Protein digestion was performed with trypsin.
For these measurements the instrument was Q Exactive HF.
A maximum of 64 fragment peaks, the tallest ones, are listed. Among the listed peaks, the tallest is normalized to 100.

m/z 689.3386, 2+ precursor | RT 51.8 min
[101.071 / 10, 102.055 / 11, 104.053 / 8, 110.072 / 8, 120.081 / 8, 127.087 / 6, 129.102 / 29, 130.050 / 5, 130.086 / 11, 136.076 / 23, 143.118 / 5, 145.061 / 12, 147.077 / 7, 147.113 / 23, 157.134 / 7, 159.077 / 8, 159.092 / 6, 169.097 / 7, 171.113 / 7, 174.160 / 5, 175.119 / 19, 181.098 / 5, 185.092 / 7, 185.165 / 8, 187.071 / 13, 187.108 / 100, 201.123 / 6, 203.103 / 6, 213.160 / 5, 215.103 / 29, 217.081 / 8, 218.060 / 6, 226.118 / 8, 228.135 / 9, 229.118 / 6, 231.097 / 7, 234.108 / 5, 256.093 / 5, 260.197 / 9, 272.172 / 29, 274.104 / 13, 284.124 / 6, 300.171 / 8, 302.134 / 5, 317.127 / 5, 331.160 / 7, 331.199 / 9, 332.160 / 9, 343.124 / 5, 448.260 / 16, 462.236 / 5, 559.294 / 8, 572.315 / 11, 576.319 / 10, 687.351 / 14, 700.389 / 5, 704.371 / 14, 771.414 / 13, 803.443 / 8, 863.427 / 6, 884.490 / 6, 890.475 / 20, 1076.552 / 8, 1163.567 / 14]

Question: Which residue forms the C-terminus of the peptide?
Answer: K, that is, lysine.

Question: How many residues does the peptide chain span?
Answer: Peptide length = 13 residues.

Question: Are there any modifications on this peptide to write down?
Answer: No reportable modification.

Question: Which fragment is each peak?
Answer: y1 +K at 147.113; y2 +L at 260.197; y4 +GM at 448.260; y5 +Q at 576.319; y6 +Q at 704.371; y7 +V at 803.443; y8 +S at 890.475; y10 +GE at 1076.552; y11 +S at 1163.567; b2 +DV at 215.103; b3 +S at 302.134; y1-H2O at 129.102; y1-NH3 at 130.086; y5-NH3 at 559.294; y6-NH3 at 687.351; b3-H2O at 284.124; a2 at 187.108; internal-SG at 145.061; internal-GE-CO at 159.077; internal-GE at 187.071; internal-ES at 217.081; internal-VQ at 228.135; internal-SGE-H2O at 256.093; internal-SGE at 274.104; internal-QGM at 317.127; imm Q at 101.071; imm E at 102.055; imm M at 104.053

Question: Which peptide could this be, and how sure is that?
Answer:
- DVSGESVQQGMLK: 0.99

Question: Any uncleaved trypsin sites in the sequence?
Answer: None were missed.

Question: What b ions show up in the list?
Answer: b2 and b3.

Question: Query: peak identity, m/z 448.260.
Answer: The ion y4 gives the peak at m/z 448.260; it corresponds to the last 4 residues (GMLK), charge 1+.

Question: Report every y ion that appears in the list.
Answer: y1, y2, y4, y5, y6, y7, y8, y10 and y11.